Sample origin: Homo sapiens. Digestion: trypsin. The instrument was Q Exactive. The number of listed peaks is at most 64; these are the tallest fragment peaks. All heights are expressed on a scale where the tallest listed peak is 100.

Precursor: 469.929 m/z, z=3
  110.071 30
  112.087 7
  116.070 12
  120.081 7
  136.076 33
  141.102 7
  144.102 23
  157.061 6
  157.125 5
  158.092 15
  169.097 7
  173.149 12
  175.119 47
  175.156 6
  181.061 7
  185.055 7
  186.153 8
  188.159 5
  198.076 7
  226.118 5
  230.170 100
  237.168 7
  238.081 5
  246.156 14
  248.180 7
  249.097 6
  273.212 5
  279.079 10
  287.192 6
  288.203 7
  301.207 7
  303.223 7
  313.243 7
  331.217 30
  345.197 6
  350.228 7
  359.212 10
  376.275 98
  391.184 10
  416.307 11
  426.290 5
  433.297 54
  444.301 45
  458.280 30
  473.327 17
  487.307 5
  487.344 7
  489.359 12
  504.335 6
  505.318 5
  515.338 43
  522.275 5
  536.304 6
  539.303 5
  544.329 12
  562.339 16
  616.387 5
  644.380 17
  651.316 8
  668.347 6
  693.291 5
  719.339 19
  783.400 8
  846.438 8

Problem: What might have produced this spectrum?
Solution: [+229.1629]-TLAESDEGK[+229.1629] (prob. 99%)

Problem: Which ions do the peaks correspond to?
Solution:
230.170	tag ion
376.275	y1
433.297	y2
444.301	b2
515.338	b3
331.217	b1
644.380	b4
562.339	y3
544.329	y3-H2O
416.307	a2
846.438	b6
303.223	a1
487.344	a3
616.387	a4
426.290	b2-H2O

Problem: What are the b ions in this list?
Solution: b1, b2, b3, b4 and b6.